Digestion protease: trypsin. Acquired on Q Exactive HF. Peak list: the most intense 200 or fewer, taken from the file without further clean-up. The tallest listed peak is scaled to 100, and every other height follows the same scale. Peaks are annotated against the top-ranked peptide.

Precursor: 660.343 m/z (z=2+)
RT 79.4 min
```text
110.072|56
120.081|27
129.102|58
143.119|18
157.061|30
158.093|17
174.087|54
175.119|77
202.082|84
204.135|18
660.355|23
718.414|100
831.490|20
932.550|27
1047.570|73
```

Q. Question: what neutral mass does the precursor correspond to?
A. 1318.671 Da, where the mass equals 2 times (m/z − 1.00728).

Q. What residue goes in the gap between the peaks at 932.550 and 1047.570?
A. The gap is 115.020, which matches aspartate (D), residue mass 115.027.

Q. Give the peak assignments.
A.
ion	m/z
y(1) +R	175.119
y(6)	718.414
y(7) +I	831.490
y(8) +T	932.550
y(9) +D	1047.570
b(2) +NS	202.082
y(1)-NH3	158.093
a(2)	174.087

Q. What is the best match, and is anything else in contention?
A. NSADTITSILER
Conf.: 99%

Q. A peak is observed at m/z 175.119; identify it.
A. You are looking at y(1) at m/z 175.119, which corresponds to the last residue (R), charge 1+.